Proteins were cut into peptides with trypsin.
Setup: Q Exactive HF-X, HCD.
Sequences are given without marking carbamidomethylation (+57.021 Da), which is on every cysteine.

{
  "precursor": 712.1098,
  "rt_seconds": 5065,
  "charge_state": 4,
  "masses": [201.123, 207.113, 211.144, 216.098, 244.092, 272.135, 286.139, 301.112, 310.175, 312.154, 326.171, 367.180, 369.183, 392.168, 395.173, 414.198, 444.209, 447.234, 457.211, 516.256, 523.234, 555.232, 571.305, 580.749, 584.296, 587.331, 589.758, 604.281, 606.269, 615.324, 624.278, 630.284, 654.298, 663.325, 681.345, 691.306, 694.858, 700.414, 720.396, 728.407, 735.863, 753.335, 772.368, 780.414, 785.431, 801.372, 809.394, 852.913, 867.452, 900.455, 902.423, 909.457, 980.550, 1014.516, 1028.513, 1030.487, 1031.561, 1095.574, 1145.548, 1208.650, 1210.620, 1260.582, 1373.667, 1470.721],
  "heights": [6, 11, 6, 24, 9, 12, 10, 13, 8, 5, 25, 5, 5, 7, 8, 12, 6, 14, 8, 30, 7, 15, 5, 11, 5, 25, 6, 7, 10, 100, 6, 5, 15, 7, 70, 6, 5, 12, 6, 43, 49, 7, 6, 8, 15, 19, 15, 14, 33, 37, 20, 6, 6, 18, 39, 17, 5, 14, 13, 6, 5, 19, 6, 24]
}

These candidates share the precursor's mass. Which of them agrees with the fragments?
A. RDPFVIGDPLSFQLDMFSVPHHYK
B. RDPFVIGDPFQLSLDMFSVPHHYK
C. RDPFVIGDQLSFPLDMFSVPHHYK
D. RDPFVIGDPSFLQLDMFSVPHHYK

C
Matched b and y ions by option: 17 for A, 17 for B, 24 for C and 17 for D.

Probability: 0.99
Fragment matches: int. LS 201.123, int. PL 211.144, int. DQ 244.092, b2 272.135, int. IGD 286.139, int. GDQ 301.112, y2 310.175, int. PLD 326.171, b3 369.183, int. IGDQ 414.198, y3 447.234, int. PLDM 457.211, b4 516.256, b10++ 571.305, y4 584.296, a5 587.331, int. PLDMF 604.281, b5 615.324, y5 681.345, int. PLDMFS 691.306, a6 700.414, b6 728.407, y12++ 735.863, y6 780.414, b7 785.431, y13++ 809.394, y14++ 852.913, y7 867.452, b8 900.455, y15++ 909.457, y8 1014.516, b9 1028.513, y9 1145.548, b11-H2O 1210.620, y10 1260.582, y11 1373.667, y12 1470.721
Probable second peptide in the scan: TNIDLFEM(+15.99)IIAK (2+, m/z 712.38): b2 216.098, b4 444.209, y6 720.396, y8 980.550, y9 1095.574, y10 1208.650